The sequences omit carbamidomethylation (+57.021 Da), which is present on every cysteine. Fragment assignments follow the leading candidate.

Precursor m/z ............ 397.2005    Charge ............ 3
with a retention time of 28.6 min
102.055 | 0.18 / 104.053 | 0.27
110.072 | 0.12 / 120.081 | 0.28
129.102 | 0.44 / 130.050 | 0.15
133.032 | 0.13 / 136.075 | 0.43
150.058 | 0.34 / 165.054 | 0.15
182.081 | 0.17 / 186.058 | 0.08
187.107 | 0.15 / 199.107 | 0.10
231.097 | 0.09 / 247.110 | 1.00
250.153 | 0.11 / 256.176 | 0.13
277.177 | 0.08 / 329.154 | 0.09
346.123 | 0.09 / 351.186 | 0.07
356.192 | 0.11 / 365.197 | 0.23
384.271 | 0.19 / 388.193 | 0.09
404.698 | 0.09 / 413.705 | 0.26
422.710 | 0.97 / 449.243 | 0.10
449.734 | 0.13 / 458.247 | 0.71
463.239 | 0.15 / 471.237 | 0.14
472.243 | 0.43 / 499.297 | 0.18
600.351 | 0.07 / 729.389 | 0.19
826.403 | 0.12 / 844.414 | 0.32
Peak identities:
- 150.058: y1
- 247.110: y2
- 256.176: b2
- 384.271: b3
- 499.297: b4
- 250.153: b4++
- 600.351: b5
- 729.389: b6
- 365.197: b6++
- 844.414: b7
- 422.710: b7++
- 472.243: b8++
- 120.081: b2-NH3++
- 356.192: b6-H2O++
- 826.403: b7-H2O
- 413.705: b7-H2O++
- 463.239: b8-H2O++
- 231.097: internal-TE
- 346.123: internal-DTE
- 102.055: E immonium
- 104.053: M immonium
First choice: RVKDTEDVPM
ID confidence: 99%
Mods: none; Precursor error: -1.0 ppm; Explained intensity: 63%; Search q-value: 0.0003; Protein: Ras-related protein Rap-1A (RAP1A, P62834); Protein positions: 102-111; Protein's organism: Homo sapiens; Order not shown by the fragments: R1-V2

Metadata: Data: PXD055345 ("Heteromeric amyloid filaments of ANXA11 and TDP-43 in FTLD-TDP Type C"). Organism: Homo sapiens. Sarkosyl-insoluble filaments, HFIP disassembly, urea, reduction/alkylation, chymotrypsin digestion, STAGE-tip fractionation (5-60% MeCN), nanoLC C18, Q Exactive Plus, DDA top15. Experimental condition: material: prefrontal cortex, sarkosyl-insoluble filament extract; clinical group: FTLD-TDP type C; extract: sarkosyl-insoluble, chymotrypsin digest; fraction: 1. Peptides were generated by digestion with chymotrypsin. For these measurements the instrument was Q Exactive Plus and fragmentation was done by HCD.